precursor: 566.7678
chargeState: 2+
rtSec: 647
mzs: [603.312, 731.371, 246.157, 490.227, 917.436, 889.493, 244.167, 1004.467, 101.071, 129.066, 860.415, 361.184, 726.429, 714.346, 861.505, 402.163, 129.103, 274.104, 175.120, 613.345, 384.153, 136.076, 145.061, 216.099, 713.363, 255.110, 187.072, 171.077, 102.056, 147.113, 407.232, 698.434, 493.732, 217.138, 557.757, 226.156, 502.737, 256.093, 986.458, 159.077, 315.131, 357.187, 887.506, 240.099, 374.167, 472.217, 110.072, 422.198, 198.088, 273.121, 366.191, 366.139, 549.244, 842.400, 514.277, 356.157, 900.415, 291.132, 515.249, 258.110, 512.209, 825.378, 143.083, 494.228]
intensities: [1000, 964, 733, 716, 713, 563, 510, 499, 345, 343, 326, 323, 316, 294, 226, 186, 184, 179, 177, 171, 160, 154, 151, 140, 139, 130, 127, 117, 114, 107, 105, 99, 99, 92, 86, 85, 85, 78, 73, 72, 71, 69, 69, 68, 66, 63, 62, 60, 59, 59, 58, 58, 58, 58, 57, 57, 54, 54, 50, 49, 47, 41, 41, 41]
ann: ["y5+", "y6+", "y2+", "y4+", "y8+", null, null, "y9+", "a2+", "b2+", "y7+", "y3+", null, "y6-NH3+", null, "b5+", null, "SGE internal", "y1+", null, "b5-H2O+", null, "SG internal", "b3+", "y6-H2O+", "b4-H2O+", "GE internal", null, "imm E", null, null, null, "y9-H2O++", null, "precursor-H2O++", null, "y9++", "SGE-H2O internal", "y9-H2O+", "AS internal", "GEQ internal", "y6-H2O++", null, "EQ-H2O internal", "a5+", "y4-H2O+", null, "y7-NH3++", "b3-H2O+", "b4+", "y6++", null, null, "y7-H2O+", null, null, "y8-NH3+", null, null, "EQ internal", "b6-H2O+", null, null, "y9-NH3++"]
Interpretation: GASGEQLEDAR
Confidence in the match: 99%
PTMs: none
Formula: C44H73N15O20
Calculated monoisotopic mass: 1131.5156 Da
Precursor error: +4.8 ppm
Intensity explained: 73%
Backbone bonds with an ion: 9 of 10
From protein: Vitamin B12-dependent ribonucleotide reductase (DVU_3379, Q725P5)
Protein positions: 56-66
Organism: Nitratidesulfovibrio vulgaris
Observed mass: 1131.521 Da
Residues the ladder does not order: G1-A2

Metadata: Species listed for the study: Nitratidesulfovibrio vulgaris str. Hildenborough and Methanococcus maripaludis S2. Stationary-phase cells pelleted, washed, sonicated in Tris; 100 µg protein reduced, alkylated and trypsin-digested by protein aggregation capture; peptides analysed by EASY nanoLC1000 with Orbitrap Exploris 480 MS/MS, label-free. Sample details: material: whole cells; medium: CCMA medium, anaerobic, 37 °C; time: stationary phase. enzyme=trypsin. Fragmentation by HCD; spectra measured on Orbitrap Exploris 480.